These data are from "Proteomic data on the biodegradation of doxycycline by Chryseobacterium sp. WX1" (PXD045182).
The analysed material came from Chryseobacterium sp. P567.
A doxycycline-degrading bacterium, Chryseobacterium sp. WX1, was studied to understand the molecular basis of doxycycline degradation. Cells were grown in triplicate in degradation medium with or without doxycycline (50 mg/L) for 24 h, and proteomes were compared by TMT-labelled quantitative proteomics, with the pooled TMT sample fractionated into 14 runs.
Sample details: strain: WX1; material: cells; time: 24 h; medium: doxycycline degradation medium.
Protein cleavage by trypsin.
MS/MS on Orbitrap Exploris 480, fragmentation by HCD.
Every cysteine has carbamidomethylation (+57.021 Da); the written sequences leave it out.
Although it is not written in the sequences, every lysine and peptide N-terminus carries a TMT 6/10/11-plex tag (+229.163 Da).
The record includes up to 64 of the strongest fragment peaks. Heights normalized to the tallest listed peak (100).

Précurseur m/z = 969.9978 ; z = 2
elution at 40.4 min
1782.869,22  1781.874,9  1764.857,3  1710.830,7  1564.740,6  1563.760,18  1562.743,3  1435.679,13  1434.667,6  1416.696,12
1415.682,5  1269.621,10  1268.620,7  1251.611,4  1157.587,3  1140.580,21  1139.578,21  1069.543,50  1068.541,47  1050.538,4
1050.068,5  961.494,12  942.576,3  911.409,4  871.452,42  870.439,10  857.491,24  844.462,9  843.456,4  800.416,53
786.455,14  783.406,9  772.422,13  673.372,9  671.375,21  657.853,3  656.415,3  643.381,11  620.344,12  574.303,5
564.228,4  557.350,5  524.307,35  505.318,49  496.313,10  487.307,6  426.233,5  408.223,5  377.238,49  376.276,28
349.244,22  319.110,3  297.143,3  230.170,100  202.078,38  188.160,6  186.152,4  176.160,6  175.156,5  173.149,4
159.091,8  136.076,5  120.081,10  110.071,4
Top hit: FFFEAPTSYDEK
Reliability: 0.99
Runners-up: none
Mods: only the fixed ones | Calculated monoisotopic mass: 1937.9817 Da | Precursor error: -0.3 ppm | Explained intensity: 70% | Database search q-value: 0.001 | Order taken from the database: P6-T7
Annotation:
120.08 → immonium F
136.08 → immonium Y
230.17 → whole tag
349.24 → a1
376.28 → y1
377.24 → b1
487.31 → y2-H2O
496.31 → a2
505.32 → y2
524.31 → b2
564.23 → internal-PTSYD
620.34 → y3
643.38 → a3
671.38 → b3
772.42 → a4
783.41 → y4
800.42 → b4
843.46 → a5
870.44 → y5
871.45 → b5
1050.54 → y7-H2O
1068.54 → y7
1069.54 → y7 13C
1139.58 → y8
1140.58 → y8 13C
1268.62 → y9
1269.62 → y9 13C
1415.68 → y10
1434.67 → b10
1562.74 → y11